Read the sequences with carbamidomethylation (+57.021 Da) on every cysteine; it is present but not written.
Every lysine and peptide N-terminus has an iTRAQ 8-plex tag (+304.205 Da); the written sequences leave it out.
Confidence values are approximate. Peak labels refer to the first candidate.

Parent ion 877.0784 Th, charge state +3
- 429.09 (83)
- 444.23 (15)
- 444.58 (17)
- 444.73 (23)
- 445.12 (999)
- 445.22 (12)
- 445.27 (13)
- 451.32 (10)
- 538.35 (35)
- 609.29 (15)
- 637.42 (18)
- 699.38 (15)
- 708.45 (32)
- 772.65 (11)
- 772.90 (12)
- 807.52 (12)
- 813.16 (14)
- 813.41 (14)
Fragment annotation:
451.32	y1
538.35	y2
609.29	b3
637.42	y3
708.45	y4
807.52	y5
Candidates, best first:
#1 CGSPSDSSTSEM[Oxidation]M[Oxidation]EVAVSK [0.90]
PTMs: oxidation on M12 and oxidation on M13; Molecular formula: C91[13C]14H177N27[15N]2O42S3; Precursor mass error: -1.7 ppm; Intensity explained: 9%; Bonds covered: 6 of 18; Source protein: RAC-beta serine/threonine-protein kinase (Akt2, P47197); Residues: 124-142; Residues the ladder does not order: C1-S3, P4-E14

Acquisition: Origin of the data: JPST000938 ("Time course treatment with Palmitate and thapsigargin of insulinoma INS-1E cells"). The origin of the sample is Rattus rattus. Experimental condition: material: INS-1E insulinoma cells; strain: INS-1E. The protease here was trypsin. Acquisition: HCD on LTQ Orbitrap Velos.